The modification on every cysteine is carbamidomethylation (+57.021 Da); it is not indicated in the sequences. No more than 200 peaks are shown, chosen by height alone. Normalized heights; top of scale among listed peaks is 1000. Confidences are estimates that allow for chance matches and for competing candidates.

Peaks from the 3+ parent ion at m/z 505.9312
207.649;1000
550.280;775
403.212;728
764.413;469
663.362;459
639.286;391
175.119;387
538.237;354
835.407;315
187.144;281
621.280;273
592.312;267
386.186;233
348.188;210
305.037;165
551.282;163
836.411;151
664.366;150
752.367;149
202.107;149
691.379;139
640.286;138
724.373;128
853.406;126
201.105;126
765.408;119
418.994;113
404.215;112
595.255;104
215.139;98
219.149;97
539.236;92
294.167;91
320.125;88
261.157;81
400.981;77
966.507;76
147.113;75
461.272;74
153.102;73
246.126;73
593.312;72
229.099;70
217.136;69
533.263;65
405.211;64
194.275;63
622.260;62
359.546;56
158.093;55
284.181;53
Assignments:
| m/z | ion |
|---|---|
| 175.119 | y1 +R |
| 403.212 | y3 +PM |
| 202.107 | y3^2 |
| 550.280 | y4 +F |
| 663.362 | y5 +L |
| 764.413 | y6 +T |
| 294.167 | b2 +RH |
| 538.237 | b4 +ED |
| 639.286 | b5 +T |
| 752.367 | b6 +L |
| 853.406 | b7 +T |
| 966.507 | b8 +L |
| 158.093 | y1-NH3 |
| 386.186 | y3-NH3 |
| 621.280 | b5-H2O |
| 622.260 | b5-NH3 |
| 835.407 | b7-H2O |
| 724.373 | a6 |
| 187.144 | internal TL-CO |
| 201.105 | internal PM-CO |
| 215.139 | internal TL |
| 229.099 | internal PM |
| 261.157 | internal LF |
| 404.215 | y3 isotope |
| 539.236 | b4 isotope |
| 551.282 | y4 isotope |
| 640.286 | b5 isotope |
| 664.366 | y5 isotope |
| 836.411 | b7-H2O isotope |
Match: RHEDTLTLFPMR (confidence 99%)
Modified residues: none
Intensity explained: 68%
Cleavages seen: 8 of 11
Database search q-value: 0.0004
Measured neutral mass: 1514.772 Da

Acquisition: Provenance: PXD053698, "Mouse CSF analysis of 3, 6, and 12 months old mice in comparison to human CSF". Organisms in this study: Homo sapiens and Mus musculus. 5 µl CSF digested with LysC/trypsin in deoxycholate buffer, reduced/alkylated, STAGE-tip C18 desalted; nanoLC C18 30 cm column, 200 min gradient, Q Exactive top-10 data-dependent acquisition, label-free quantification. Experimental condition: clinical group: no history of neurological disease; material: cerebrospinal fluid. Protein digestion was performed with trypsin. The fragmentation method was HCD, and the measurements were made on Q Exactive.